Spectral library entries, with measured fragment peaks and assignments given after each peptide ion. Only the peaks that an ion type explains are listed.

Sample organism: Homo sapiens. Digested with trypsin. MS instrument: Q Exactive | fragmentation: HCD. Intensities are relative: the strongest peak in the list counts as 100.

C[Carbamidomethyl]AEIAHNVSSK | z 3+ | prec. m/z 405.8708
```
84.045;20 imm E-H2O,
84.082;83 imm K-NH3,
86.097;96 imm L/I,
102.056;39 imm E,
110.073;53 imm H,
129.104;100 y1-H2O,
130.088;36 y1-NH3,
133.044;49 a1,
147.115;85 y1,
204.083;50 a2,
216.139;10 y2-H2O,
232.077;18 b2,
234.147;13 y2,
321.179;14 y3,
336.180;20 y6 2+,
361.127;12 b3,
371.698;29 y7 2+,
398.675;13 b7 2+,
420.250;10 y4,
428.248;20 y8 2+,
483.759;24 y9-H2O 2+,
492.766;15 y9 2+,
528.281;17 y10 2+,
534.293;28 y5,
653.332;13 y6-H2O,
671.355;24 y6,
742.384;23 y7
```
Assignment confidence: confident

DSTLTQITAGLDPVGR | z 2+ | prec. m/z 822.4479
```
143.119;10 internal GL-CO,
171.115;17 internal GL,
175.121;20 y1,
197.131;8 internal PV,
213.090;11 internal DP,
215.143;11 internal TL,
230.117;9 internal TQ,
232.145;13 y2,
286.105;38 b3-H2O,
304.116;20 b3,
399.191;20 b4-H2O,
417.200;15 b4,
428.268;97 y4,
500.236;15 b5-H2O,
518.251;11 b5,
543.292;19 y5,
628.306;12 b6-H2O,
646.313;10 b6,
656.373;9 y6,
713.403;43 y7,
741.389;9 b7-H2O,
759.386;10 b7,
784.438;29 y8,
885.491;100 y9,
998.573;49 y10,
1126.635;29 y11,
1227.679;40 y12
```
Assignment confidence: confident